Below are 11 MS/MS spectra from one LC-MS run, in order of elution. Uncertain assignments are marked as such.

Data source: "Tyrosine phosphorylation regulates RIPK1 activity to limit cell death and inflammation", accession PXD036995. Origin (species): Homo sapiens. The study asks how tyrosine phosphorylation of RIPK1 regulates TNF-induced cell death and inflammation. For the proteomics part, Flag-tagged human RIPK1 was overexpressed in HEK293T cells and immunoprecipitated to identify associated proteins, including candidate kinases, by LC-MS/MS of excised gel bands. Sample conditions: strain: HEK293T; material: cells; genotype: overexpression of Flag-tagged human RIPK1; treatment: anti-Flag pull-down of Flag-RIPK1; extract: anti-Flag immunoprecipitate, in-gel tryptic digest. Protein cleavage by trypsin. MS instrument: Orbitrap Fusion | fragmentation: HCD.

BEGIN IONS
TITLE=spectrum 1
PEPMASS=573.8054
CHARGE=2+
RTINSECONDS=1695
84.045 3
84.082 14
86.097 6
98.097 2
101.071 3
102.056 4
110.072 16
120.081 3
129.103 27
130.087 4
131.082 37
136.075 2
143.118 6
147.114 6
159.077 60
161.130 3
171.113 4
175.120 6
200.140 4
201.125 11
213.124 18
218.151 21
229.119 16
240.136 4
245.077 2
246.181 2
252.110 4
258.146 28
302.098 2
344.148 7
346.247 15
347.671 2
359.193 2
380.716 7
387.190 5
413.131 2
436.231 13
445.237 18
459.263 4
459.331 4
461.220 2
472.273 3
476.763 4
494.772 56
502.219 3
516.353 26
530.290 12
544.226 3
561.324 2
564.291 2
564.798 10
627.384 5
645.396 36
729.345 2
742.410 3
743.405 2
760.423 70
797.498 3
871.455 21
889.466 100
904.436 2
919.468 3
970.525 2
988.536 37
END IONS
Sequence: no confident match

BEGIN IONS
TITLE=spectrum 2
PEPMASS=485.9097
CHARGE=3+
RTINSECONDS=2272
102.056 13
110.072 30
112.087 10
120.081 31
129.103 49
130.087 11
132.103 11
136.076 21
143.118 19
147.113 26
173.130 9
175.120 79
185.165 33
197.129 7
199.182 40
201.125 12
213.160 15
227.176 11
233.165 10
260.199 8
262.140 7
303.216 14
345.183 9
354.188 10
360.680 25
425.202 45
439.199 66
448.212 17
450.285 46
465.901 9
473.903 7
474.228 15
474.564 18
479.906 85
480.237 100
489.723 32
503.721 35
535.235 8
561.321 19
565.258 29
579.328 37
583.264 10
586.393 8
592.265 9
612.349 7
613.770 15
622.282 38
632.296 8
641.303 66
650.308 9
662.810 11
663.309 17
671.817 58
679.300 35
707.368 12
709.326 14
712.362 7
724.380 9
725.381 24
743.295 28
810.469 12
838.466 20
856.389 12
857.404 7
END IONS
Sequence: LVNHFVEEFKR + a calcium ion in place of two protons (+37.947 Da) (site open) (90%)
Protein's organism: Homo sapiens
What each peak is: y1 = 175.120; y2 = 303.216; y3 = 450.285; y4 = 579.328; y8(2+) = 565.258; y9(2+) = 622.282; y10(2+) = 671.817; y10(3+) = 448.212; b2 = 213.160; b7(2+) = 439.199; b8(2+) = 503.721; b10(2+) = 641.303; y4-H2O = 561.321; y9-NH3(2+) = 613.770; y10-H2O(2+) = 662.810; y10-NH3(2+) = 663.309; b10-H2O(2+) = 632.296; a2 = 185.165; p-H2O(3+) = 479.906; p-NH3(3+) = 480.237; imm(E) = 102.056; imm(H) = 110.072; imm(R-NH3) = 112.087; imm(F) = 120.081

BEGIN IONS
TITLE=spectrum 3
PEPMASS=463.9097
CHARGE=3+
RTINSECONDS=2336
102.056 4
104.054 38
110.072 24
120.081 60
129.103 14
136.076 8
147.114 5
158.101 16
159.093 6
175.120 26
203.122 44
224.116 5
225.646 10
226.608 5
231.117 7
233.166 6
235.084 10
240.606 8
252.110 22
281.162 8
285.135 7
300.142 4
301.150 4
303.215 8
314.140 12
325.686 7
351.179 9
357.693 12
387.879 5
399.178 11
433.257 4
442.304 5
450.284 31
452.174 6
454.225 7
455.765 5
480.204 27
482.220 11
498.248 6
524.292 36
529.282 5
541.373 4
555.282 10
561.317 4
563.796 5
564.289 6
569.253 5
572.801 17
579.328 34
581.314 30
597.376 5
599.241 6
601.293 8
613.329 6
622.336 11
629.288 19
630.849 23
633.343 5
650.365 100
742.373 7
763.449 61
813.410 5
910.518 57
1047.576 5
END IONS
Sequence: unidentified

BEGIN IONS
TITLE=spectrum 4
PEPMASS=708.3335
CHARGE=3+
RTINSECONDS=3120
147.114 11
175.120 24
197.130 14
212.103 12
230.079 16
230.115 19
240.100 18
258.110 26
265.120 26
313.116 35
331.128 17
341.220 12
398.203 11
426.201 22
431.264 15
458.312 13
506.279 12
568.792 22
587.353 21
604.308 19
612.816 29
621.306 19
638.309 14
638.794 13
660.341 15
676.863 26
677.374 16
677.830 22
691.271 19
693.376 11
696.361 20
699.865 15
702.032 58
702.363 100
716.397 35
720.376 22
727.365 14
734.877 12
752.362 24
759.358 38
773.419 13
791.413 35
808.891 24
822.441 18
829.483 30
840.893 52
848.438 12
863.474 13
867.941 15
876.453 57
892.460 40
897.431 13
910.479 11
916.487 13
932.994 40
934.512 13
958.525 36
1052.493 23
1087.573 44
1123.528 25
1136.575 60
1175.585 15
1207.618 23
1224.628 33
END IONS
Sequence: NGGTLYYM[+15.9949]APEHLNDVNAK (99%)
Calculated monoisotopic mass: 2121.9790 Da; Bond coverage: 11 of 18; Protein's organism: Homo sapiens
What each peak is: y1 = 147.114; y4 = 431.264; y6 = 660.341; y7 = 773.419; y8 = 910.479; y10 = 1136.575; y10(2+) = 568.792; y11 = 1207.618; y11(2+) = 604.308; y12(2+) = 677.830; y13(2+) = 759.358; y14(2+) = 840.893; y15(2+) = 897.431; y8-H2O = 892.460; y13-CH4SO(2+) = 727.365; y14-CH4SO(2+) = 808.891; b4-NH3 = 313.116; b5-NH3 = 426.201

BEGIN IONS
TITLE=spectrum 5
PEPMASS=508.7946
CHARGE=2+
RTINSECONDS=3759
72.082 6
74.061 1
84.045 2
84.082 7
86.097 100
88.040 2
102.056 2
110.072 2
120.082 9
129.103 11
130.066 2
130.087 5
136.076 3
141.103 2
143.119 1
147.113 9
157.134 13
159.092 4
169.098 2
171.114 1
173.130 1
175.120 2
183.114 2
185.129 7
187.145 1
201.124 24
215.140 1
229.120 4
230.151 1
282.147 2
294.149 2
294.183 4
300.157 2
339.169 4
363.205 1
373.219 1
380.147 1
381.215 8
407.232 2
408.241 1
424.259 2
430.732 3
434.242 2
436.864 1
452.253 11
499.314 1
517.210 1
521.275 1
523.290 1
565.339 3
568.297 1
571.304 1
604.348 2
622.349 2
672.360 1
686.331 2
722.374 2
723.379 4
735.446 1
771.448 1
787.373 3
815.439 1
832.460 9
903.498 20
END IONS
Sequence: IAD[-18.0106]LGLASFK (90%)
Calculated monoisotopic mass: 1015.5702 Da; Bond coverage: 8 of 9; Protein's organism: Homo sapiens
What each peak is: y1 = 147.113; y2 = 294.183; y3 = 381.215; y7 = 735.446; y8 = 832.460; y9 = 903.498; b2 = 185.129; b3 = 282.147; b5 = 452.253; b6 = 565.339; y1-H2O = 129.103; y1-NH3 = 130.087; y3-H2O = 363.205; y6-H2O = 604.348; y8-NH3 = 815.439; b5-H2O = 434.242; a2 = 157.134; a5 = 424.259; internal LG-CO = 143.119; internal LG = 171.114; internal AD[-18.0106]LG = 339.169; imm(K-NH3) = 84.082; imm(L/I) = 86.097; imm(F) = 120.082

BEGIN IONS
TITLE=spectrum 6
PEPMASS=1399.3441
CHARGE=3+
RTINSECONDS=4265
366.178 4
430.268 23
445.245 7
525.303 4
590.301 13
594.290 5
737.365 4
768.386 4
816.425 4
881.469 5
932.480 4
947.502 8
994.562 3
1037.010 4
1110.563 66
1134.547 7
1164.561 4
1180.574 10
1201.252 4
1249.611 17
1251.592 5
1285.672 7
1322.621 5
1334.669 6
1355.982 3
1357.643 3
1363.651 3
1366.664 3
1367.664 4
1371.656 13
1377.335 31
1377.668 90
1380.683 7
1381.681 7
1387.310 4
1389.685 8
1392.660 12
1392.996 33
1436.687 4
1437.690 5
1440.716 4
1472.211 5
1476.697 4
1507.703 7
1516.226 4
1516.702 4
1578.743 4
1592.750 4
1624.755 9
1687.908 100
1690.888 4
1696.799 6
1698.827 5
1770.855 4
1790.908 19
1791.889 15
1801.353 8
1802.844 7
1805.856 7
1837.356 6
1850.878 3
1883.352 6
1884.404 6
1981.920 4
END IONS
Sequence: EHVIDAFRPDVTSSSFQRPVNDM[+15.9949]NIASGC[+57.0215]PLFC[+57.0215]PVSK at M+2 (85%); or another sequence or form (15%)
Calculated monoisotopic mass: 4192.9769 Da; Bond coverage: 13 of 36; Protein's organism: Homo sapiens
What each peak is: y4 = 430.268; y5 = 590.301; y6 = 737.365; y8 = 947.502; y10 = 1164.561; y11 = 1251.592; y12 = 1322.621; y15 = 1696.799; y27(2+) = 1507.703; b3 = 366.178; b5 = 594.290; b10 = 1180.574; b12 = 1380.683; b18(2+) = 1037.010; b22(2+) = 1249.611; b25(2+) = 1436.687; b26(2+) = 1472.211; b32(2+) = 1802.844; b12-NH3 = 1363.651; b15-NH3 = 1624.755; b16-H2O = 1770.855; b24-NH3(2+) = 1371.656; p-CH4SO(3+) = 1377.335; p-H2O(3+) = 1392.660; p-NH3(3+) = 1392.996; p-CH4SO(3+) M+1 = 1377.668; b12 M+1 = 1381.681

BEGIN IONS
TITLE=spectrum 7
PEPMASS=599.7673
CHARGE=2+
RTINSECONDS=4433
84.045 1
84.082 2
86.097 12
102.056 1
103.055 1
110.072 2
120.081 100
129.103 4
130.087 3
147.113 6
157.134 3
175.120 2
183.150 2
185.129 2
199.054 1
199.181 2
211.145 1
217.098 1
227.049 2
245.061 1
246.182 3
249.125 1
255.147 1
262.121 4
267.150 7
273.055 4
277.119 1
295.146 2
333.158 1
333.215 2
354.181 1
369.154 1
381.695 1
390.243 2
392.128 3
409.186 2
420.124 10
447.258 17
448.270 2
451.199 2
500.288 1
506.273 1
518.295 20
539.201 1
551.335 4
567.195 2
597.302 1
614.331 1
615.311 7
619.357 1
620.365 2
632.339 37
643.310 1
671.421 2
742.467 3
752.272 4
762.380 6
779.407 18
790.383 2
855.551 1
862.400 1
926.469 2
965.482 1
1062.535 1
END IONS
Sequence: C[+39.9949]EFFNAGGSVK (75%); or another sequence or form (25%)
What each peak is: y1 = 147.113; y2 = 246.182; y3 = 333.215; y5 = 447.258; y6 = 518.295; y7 = 632.339; y8 = 779.407; y9 = 926.469; b2 = 273.055; b3 = 420.124; b4 = 567.195; b6 = 752.272; y1-H2O = 129.103; y1-NH3 = 130.087; y6-H2O = 500.288; y7-H2O = 614.331; y7-NH3 = 615.311; y8-NH3 = 762.380; y8-NH3(2+) = 381.695; a2 = 245.061; a3 = 392.128; a4 = 539.201; internal EF-CO = 249.125; internal FN = 262.121; internal FF-CO = 267.150; internal EF = 277.119; internal FF = 295.146; internal FNA = 333.158; internal FFN = 409.186; imm(E-H2O) = 84.045; imm(K-NH3) = 84.082; imm(E) = 102.056; imm(F) = 120.081

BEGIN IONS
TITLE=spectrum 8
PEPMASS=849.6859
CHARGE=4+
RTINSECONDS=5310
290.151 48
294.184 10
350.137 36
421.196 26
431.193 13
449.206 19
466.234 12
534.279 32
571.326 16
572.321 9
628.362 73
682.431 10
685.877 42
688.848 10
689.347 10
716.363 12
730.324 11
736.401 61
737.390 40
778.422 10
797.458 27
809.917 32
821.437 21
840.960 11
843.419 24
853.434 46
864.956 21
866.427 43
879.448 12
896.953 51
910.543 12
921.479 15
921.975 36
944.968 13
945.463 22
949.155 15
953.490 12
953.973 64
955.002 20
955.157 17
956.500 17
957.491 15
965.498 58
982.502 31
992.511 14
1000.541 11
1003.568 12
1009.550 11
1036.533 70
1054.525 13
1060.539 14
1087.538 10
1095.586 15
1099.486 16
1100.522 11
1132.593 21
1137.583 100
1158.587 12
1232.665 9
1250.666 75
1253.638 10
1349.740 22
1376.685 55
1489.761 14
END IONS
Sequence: AFAMIIDKLEEDINSSM[+15.9949]TN[+0.9840]STAASRPPVTLR (90%)
Calculated monoisotopic mass: 3394.6749 Da; Bond coverage: 13 of 30; Protein's organism: Homo sapiens
What each peak is: y6 = 682.431; y12(2+) = 628.362; y13(2+) = 685.877; y14(2+) = 736.401; y15(2+) = 809.917; y16(2+) = 853.434; y17(2+) = 896.953; y18(2+) = 953.973; y27(3+) = 992.511; b3 = 290.151; b4 = 421.196; b5 = 534.279; b9 = 1003.568; b12 = 1376.685; b12(2+) = 688.848; b13 = 1489.761; y16-CH4SO(2+) = 821.437; y17-CH4SO(2+) = 864.956; y18-CH4SO(2+) = 921.975; y18-H2O(2+) = 944.968; y18-NH3(2+) = 945.463; internal PPV = 294.184; b12(2+) M+1 = 689.347

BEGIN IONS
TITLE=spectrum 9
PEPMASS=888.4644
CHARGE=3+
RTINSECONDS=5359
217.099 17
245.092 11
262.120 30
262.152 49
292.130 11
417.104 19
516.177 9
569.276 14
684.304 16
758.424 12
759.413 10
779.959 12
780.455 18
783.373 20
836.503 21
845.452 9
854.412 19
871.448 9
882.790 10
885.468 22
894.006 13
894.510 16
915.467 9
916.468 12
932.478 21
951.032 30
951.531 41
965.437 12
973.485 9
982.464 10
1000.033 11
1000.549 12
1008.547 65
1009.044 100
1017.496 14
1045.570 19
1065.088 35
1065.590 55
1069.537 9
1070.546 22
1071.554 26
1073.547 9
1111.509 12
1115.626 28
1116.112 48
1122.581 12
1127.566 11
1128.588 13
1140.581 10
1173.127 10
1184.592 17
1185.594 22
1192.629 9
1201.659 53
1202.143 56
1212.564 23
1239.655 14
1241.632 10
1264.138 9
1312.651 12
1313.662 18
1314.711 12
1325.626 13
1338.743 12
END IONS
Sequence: IGTSGGIGLEPGTVVITEQAVDTC[+71.0371]FK (35%); or another sequence or form (65%)
What each peak is: y4 = 569.276; y5 = 684.304; y6 = 783.373; y7 = 854.412; y8 = 982.464; y9 = 1111.509; y10 = 1212.564; y11 = 1325.626; b10 = 885.468; b13 = 1140.581; b14 = 1239.655; b15 = 1338.743; y8-NH3 = 965.437; b13-H2O = 1122.581; p-NH3(3+) = 882.790

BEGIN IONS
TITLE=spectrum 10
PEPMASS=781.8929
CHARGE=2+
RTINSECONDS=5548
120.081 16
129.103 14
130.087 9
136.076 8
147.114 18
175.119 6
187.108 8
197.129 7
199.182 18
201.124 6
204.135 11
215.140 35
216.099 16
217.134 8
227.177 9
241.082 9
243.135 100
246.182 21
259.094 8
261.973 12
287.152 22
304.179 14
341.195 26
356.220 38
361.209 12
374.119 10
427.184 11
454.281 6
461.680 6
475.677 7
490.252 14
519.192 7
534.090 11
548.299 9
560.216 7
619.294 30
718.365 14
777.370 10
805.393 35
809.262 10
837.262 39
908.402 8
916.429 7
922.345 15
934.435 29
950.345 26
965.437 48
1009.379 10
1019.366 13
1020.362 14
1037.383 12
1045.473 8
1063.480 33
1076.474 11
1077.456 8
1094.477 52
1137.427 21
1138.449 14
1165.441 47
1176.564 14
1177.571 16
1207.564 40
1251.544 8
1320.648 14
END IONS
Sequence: LEIIEGMC[+57.0215]YLHGK (99%)
Calculated monoisotopic mass: 1561.7633 Da; Bond coverage: 9 of 12; Protein's organism: Homo sapiens; Specificity: one end was not made by the enzyme
What each peak is: y1 = 147.114; y2 = 204.135; y3 = 341.195; y4 = 454.281; y6 = 777.370; y8 = 965.437; y9 = 1094.477; y10 = 1207.564; y11 = 1320.648; b2 = 243.135; b3 = 356.220; y1-H2O = 129.103; y1-NH3 = 130.087; y2-NH3 = 187.108; y9-H2O = 1076.474; y9-NH3 = 1077.456; a2 = 215.140; imm(Y) = 136.076

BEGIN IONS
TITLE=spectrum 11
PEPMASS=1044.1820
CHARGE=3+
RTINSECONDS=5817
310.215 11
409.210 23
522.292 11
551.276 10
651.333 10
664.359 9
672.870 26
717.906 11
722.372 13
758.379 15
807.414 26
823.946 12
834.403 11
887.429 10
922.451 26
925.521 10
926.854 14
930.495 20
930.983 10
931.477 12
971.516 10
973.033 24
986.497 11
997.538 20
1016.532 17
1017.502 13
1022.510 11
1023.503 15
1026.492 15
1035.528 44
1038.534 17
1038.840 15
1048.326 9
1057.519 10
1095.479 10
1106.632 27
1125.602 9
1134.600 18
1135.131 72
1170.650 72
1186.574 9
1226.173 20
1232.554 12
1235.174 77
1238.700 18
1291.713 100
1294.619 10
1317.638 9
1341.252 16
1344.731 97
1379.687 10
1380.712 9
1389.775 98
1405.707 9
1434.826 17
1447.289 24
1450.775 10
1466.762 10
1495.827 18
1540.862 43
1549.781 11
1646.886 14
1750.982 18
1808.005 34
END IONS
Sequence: EAATAVEQEKEILLEMIHSIQN[+0.9840]SQDM[+15.9949]R (20%); or EAATAVEQEKEILLEMIHSIQ[+0.9840]NSQDM[+15.9949]R (5%); or another sequence or form (75%)
The site of the modification is ambiguous.
What each peak is (first sequence): y9 = 1095.479; y10 = 1232.554; y21(2+) = 1294.619; y23(2+) = 1379.687; b10 = 1057.519; b11 = 1186.574